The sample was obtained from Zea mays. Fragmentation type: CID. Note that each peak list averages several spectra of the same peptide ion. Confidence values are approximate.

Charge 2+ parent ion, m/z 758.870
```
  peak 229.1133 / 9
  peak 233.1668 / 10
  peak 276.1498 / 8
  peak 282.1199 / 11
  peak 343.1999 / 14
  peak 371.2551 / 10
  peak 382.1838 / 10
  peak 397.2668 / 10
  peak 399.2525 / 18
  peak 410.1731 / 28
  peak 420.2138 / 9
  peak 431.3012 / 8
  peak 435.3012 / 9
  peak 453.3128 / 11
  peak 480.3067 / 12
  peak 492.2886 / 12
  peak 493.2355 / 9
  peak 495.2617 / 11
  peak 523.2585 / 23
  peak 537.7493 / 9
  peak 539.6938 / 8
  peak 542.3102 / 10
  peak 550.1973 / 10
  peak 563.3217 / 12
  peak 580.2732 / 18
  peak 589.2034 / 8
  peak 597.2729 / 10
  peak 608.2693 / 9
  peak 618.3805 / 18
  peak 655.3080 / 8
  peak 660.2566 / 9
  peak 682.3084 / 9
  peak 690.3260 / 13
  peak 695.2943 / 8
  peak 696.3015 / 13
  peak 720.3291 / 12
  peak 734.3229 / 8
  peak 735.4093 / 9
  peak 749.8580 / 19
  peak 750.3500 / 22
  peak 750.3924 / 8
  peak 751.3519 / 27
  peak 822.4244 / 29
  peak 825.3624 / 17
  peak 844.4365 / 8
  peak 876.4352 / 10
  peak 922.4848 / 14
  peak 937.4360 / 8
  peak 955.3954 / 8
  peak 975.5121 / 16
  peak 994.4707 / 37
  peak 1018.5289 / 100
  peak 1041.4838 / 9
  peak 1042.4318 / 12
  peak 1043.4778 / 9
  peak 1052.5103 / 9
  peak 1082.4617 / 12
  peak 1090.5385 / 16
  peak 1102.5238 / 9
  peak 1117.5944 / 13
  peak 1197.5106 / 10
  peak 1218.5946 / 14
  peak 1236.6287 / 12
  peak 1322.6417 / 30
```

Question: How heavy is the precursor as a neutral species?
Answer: 1515.725 Da, i.e. (m/z − 1.00728) × 2.

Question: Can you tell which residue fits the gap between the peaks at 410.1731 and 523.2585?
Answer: Gap 113.0854: leucine or isoleucine (L/I), residue mass 113.0841.

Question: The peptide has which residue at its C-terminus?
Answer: Residue: arginine (R).

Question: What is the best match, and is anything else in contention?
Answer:
#1 HGSQLGDC(cam)VAGFLR 0.99

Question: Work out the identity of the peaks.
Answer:
492.2886	y4
563.3217	y5
822.4244	y7
937.4360	y8
994.4707	y9
1322.6417	y12
690.3260	y13(2+)
282.1199	b3
410.1731	b4
523.2585	b5
580.2732	b6
695.2943	b7
1082.4617	b11
1090.5385	y10-NH3
1218.5946	y11-NH3
382.1838	a4
495.2617	a5
749.8580	p-H2O(2+)
750.3500	p-NH3(2+)

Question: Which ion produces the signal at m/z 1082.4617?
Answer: m/z 1082.4617 is due to b11, that is, the first 11 residues (HGSQLGDCVAG), charge 1+.

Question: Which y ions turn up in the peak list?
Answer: y4, y5, y7, y8, y9, y12 and y13.

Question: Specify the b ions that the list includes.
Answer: b3, b4, b5, b6, b7 and b11.